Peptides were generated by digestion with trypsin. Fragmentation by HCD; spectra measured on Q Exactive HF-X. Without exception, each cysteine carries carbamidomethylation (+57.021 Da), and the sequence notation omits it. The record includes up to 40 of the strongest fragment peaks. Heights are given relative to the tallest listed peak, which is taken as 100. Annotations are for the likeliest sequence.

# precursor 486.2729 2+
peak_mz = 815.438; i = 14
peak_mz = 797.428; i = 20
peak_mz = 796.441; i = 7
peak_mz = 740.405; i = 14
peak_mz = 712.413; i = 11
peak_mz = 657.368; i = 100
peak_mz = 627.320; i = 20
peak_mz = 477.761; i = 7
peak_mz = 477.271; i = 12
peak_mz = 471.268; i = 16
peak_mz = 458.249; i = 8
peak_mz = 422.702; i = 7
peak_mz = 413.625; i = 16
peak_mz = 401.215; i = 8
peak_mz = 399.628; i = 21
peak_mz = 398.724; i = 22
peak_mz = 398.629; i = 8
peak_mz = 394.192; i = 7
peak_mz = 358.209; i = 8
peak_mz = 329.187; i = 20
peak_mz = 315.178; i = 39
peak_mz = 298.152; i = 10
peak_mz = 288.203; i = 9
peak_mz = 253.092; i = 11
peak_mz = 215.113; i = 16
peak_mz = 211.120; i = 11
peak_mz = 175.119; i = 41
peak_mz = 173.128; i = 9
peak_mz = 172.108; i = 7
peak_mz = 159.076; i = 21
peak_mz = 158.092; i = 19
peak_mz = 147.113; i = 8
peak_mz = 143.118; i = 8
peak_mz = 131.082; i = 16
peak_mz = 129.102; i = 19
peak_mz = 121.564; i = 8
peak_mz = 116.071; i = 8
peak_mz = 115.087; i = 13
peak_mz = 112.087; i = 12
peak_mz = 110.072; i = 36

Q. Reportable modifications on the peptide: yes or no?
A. Negative.

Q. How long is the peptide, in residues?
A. It has 10 residues.

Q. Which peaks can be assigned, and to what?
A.
175.119 y1
657.368 y7
329.187 y7^2
159.076 b2
315.178 b3
627.320 b7
740.405 b8
797.428 b9
158.092 y1-NH3
215.113 y2-NH3
796.441 y8-NH3
398.724 y8-NH3^2
298.152 b3-NH3
131.082 a2
712.413 a8
477.271 precursor-H2O^2
477.761 precursor-NH3^2
112.087 imm. R-NH3

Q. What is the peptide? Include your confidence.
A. SARPSAGLGR, 99%